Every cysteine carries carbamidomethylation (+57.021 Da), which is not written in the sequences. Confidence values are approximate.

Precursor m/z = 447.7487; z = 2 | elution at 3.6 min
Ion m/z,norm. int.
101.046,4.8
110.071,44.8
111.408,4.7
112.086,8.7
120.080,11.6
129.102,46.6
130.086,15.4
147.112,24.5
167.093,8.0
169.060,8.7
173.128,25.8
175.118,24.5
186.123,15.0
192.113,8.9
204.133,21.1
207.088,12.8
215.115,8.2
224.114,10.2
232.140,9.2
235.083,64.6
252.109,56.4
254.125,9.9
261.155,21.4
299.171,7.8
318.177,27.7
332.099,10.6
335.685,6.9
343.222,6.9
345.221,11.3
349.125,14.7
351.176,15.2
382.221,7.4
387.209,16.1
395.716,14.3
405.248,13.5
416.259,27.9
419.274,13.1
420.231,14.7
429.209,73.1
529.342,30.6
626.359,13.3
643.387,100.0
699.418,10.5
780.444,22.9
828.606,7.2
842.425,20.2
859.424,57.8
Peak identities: {"175.118": "y1", "232.140": "y2", "345.221": "y3", "416.259": "y4", "529.342": "y5", "643.387": "y6", "780.444": "y7", "252.109": "b2", "215.115": "y2-NH3", "626.359": "y6-NH3", "235.083": "b2-NH3", "349.125": "b3-NH3", "224.114": "a2", "299.171": "int. NLA", "110.071": "immonium H", "112.086": "immonium R-NH3"}
Top hit: NHNLALGR, 0.99
PTMs: none
Elemental formula: C37H63N15O11
Backbone bonds with an ion: 7 of 7
Residues the ladder does not order: none

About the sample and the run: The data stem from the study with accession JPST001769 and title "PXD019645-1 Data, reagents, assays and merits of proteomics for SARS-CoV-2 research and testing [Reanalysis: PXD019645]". The protease used was trypsin. Tandem mass spectra were obtained on Orbitrap Fusion Lumos.